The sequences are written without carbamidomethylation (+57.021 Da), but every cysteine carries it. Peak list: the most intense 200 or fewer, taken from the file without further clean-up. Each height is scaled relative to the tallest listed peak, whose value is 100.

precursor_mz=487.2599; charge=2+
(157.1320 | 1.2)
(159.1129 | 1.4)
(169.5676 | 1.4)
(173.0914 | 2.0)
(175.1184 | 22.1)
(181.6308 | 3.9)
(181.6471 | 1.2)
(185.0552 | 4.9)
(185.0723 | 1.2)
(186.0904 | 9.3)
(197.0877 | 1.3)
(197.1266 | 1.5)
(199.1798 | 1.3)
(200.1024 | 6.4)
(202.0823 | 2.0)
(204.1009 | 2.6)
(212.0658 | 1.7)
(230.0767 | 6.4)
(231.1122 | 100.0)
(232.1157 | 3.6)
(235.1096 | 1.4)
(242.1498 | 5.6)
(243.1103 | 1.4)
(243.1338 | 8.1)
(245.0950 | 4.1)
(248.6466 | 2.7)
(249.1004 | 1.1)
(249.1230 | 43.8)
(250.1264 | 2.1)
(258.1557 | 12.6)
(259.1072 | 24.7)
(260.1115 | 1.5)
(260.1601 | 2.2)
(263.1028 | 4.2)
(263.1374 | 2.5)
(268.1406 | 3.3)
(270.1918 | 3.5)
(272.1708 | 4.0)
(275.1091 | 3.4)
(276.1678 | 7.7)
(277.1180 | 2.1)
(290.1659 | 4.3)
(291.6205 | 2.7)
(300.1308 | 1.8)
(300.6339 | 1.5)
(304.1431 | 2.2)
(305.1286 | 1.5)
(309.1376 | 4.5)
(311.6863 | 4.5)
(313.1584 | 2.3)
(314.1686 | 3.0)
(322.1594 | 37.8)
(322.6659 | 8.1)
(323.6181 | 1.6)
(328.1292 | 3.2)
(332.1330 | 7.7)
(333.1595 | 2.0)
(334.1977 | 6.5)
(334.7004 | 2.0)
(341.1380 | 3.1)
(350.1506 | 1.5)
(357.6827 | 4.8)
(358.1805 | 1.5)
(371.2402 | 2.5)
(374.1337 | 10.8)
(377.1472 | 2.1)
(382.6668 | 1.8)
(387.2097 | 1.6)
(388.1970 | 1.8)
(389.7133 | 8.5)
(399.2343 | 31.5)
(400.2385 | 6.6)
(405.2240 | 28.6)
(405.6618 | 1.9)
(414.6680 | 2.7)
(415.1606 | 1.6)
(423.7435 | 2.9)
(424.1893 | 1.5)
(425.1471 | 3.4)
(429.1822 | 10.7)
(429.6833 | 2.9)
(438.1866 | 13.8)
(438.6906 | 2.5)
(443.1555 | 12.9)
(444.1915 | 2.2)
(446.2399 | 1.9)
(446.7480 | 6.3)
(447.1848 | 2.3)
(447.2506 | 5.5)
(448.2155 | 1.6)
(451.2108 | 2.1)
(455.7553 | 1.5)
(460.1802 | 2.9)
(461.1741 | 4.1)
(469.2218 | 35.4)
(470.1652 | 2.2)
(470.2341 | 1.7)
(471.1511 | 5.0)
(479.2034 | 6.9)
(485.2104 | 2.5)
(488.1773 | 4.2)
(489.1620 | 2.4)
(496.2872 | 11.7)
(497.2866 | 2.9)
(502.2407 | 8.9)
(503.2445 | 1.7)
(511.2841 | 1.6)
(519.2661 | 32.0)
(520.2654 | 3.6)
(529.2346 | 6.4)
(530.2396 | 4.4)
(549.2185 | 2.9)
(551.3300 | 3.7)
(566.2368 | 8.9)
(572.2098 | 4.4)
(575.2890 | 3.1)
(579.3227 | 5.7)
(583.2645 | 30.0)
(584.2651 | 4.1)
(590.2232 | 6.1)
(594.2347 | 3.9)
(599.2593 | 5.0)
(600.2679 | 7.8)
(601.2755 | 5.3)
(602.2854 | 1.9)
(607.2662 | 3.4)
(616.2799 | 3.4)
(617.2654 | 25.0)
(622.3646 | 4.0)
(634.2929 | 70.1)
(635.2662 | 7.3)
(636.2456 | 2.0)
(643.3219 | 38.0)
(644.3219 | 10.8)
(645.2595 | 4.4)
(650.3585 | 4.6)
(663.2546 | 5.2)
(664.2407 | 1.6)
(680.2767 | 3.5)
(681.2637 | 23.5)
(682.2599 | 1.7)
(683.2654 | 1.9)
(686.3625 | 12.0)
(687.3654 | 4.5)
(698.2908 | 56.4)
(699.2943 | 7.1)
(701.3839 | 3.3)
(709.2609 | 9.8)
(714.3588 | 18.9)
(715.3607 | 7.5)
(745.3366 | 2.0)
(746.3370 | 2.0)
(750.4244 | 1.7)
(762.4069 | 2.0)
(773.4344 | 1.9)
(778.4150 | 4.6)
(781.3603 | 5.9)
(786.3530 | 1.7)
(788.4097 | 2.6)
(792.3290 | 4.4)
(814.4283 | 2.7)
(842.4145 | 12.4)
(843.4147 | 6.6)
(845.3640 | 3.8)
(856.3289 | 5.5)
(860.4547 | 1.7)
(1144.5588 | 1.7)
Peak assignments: 260.1601 y2, 575.2890 y5, 270.1918 b2, 399.2343 b3, 496.2872 b4, 248.6466 b4++, 643.3219 b5, 714.3588 b6, 357.6827 b6++, 842.4145 b7, 242.1498 y2-H2O, 243.1338 y2-NH3, 314.1686 y3-NH3, 511.2841 y5-CH4SO, 579.3227 b5-CH4SO, 313.1584 b5-H2O++, 650.3585 b6-CH4SO, 778.4150 b7-CH4SO, 371.2402 a3, 686.3625 a6, 358.1805 b6++ 13C, 400.2385 b3 13C, 497.2866 b4 13C, 644.3219 b5 13C, 687.3654 a6 13C, 715.3607 b6 13C, 843.4147 b7 13C
Putative peptide: RLEPM(ox)AQL - confident, 98%
Formula: C41H72N12O13S
Mass error: -1.0 ppm
Explained intensity: 18%
Bond coverage: 6 of 7
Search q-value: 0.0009
From protein: NADPH-dependent 1-acyldihydroxyacetone phosphate reductase (AYR1, P40471)
Cleavage: one end was not made by the enzyme
Order not shown by the fragments: R1-L2

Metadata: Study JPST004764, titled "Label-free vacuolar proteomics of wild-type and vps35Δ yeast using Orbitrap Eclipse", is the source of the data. The specimen is from Saccharomyces cerevisiae. Sample details: strain: BY4741; material: isolated vacuoles; genotype: wild type; time: stationary phase. Cleavage enzyme: trypsin. The fragmentation method was HCD, and the measurements were made on Orbitrap Eclipse.